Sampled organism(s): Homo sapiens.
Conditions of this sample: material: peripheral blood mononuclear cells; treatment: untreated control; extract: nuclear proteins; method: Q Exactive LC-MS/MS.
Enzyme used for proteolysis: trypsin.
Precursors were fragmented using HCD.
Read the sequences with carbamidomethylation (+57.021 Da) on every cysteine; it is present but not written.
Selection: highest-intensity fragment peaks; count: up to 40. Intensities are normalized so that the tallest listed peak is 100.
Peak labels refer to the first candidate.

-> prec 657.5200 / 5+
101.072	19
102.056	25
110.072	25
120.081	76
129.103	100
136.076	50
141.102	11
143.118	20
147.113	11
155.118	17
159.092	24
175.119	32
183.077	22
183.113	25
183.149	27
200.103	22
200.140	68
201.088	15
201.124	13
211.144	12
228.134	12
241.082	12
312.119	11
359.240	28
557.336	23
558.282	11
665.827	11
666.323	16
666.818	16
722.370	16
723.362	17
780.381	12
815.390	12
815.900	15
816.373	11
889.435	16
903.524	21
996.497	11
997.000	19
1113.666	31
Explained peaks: 101.072 (imm(Q)); 102.056 (imm(E)); 120.081 (imm(F)); 136.076 (imm(Y)); 159.092 (imm(W)); 175.119 (y1); 183.077 (internal-EA-H2O); 183.113 (internal-LS-H2O); 200.140 (a2); 201.088 (internal-EA); 201.124 (internal-LS); 228.134 (b2); 359.240 (y3); 558.282 (y10²⁺); 666.323 (y12²⁺); 780.381 (y14²⁺); 815.900 (y15²⁺); 889.435 (y16²⁺); 997.000 (y18²⁺)
Possible peptides:
#1 NLQEAEEWYKSKFADLSEAANRN(deam)NDALR (prob. 0.35)
#2 NLQEAEEWYKSKFADLSEAAN(deam)RNNDALR (prob. 0.30)
#3 NLQEAEEWYKSKFADLSEAANRNN(deam)DALR (prob. 0.25)
Species: Homo sapiens
Measured neutral mass: 3282.564 Da